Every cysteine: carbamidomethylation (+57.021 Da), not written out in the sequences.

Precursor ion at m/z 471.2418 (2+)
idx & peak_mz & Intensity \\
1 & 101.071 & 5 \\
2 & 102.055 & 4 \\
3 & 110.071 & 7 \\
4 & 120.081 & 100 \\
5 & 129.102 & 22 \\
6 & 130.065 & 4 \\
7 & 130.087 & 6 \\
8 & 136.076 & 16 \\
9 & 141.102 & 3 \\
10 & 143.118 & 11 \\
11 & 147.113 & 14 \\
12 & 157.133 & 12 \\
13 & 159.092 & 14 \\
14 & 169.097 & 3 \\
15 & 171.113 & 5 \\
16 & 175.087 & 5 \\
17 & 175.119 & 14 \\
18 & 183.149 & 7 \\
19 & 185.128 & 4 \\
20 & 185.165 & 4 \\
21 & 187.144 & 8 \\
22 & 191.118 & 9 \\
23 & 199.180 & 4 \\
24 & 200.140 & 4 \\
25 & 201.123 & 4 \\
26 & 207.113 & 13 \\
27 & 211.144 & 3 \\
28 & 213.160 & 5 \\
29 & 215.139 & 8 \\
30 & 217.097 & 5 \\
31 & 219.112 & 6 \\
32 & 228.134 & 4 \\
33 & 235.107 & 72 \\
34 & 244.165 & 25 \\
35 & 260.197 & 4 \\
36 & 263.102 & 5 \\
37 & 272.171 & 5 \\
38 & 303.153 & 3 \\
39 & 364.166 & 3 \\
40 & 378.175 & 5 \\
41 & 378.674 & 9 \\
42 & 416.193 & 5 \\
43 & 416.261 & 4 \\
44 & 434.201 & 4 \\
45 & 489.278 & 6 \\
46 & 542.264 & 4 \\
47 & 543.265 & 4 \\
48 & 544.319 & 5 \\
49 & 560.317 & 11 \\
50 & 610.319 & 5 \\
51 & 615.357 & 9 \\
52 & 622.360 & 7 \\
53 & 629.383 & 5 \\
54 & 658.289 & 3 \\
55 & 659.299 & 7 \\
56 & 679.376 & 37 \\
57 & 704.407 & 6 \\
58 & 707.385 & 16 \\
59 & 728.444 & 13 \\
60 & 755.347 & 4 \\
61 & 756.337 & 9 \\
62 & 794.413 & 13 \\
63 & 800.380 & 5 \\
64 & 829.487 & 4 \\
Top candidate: FSFANLSR, probability 90%
Mods: none; Elemental formula: C43H64N12O12; Theoretical neutral mass: 940.4767 Da; Error: -8.1 ppm; Matched intensity: 39%; Precursor neutral mass: 940.469 Da
Assigned peaks:
120.081,Imm-F
175.119,y1
207.113,a2
217.097,b2-H2O
235.107,b2
364.166,b3-H2O
489.278,y4
560.317,y5
707.385,y6
794.413,y7

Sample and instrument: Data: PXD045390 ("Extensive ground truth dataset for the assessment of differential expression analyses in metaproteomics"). The protein sample was treated with trypsin for digestion. Instrument = Orbitrap Exploris 480; fragmentation = HCD.